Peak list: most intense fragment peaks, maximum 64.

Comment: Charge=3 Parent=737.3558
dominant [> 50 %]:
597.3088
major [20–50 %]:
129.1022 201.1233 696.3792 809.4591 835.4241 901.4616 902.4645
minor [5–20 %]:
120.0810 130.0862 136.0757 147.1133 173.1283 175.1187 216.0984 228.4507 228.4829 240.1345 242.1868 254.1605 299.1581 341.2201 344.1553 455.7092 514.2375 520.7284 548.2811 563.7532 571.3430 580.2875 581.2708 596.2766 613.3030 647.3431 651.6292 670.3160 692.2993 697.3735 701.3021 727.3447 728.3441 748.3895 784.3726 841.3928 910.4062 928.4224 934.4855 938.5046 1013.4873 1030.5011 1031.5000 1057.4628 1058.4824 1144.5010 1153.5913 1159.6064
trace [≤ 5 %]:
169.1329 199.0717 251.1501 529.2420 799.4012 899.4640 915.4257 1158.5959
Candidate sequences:
  QRNDVGGGGSESQELVPRPGGN - high, 99%
Modified residues: none
Precursor error: -0.7 ppm
Matched intensity: 48%
Bond coverage: 14 of 21
Protein: Smad nuclear-interacting protein 1 (SNIP1, Q8TAD8)
Organism: Homo sapiens
Order not shown by the fragments: Q1-D4, P17-R18, P19-N22
Peak annotations: 216.0984 is internal SQ, 254.1605 is internal PR, 299.1581 is y6^2, 344.1553 is y4, 455.7092 is b10-H2O^2, 514.2375 is b4, 520.7284 is b11-NH3^2, 529.2420 is b11^2, 563.7532 is b12-H2O^2, 580.2875 is y6-NH3, 596.2766 is b5-NH3, 597.3088 is y6, 613.3030 is b5, 670.3160 is b6, 692.2993 is b14-H2O^2, 696.3792 is y7, 701.3021 is b14^2, 727.3447 is b7, 784.3726 is b8, 809.4591 is y8, 841.3928 is b9, 910.4062 is b10-H2O, 928.4224 is b10, 938.5046 is y9, 1030.5011 is b21-H2O^2, 1057.4628 is b11, 1144.5010 is b12, 1153.5913 is y11

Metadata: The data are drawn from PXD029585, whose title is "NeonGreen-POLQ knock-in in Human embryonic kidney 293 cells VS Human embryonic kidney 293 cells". Sampled organism(s): Homo sapiens. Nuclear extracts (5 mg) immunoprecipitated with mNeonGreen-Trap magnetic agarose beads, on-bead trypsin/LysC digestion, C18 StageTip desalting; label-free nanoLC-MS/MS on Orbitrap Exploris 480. Conditions of this sample: strain: HEK-293T; material: nuclear extract; extract: mNeonGreen-Trap immunoprecipitation. Proteins were proteolysed with trypsin. Fragmentation was carried out by HCD, with Orbitrap Exploris 480 as the instrument.